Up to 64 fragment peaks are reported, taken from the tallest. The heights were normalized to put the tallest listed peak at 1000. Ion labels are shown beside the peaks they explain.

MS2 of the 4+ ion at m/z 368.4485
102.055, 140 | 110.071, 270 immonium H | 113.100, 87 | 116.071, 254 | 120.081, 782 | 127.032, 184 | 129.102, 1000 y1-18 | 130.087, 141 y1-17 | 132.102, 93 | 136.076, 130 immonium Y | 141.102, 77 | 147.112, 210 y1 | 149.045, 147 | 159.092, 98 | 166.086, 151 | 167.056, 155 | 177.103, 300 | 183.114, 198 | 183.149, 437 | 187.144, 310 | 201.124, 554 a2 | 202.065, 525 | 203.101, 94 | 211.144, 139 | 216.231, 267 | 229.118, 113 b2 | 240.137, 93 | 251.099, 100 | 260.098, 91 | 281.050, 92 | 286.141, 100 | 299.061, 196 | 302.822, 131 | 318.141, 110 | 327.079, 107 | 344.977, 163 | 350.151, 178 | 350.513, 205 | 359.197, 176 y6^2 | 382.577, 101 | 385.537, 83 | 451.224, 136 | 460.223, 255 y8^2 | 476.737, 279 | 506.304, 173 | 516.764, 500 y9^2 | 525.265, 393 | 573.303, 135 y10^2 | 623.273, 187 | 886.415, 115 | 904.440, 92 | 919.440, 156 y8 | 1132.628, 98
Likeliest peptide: LDPIISDRHGGYK
Match confidence: 99%
Mods: none
Theoretical neutral mass: 1469.7627 Da
Mass error: +1.5 ppm
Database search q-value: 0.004
Protein match: creatine kinase (C7ASM1)
Location: 89-101
Order not fixed by the main ion series: L1-D2, S6-D7, R8-Y12

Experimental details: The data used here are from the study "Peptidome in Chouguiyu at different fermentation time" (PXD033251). Species sampled: Siniperca chuatsi. Sample details: material: fermented fish (Chouguiyu); treatment: spontaneous fermentation; time: 8 days fermentation; extract: peptide extract (0.01 M HCl, ethanol deproteinised). Enzyme field: none; sample not digested. Instrument and fragmentation method: Q Exactive HF, HCD.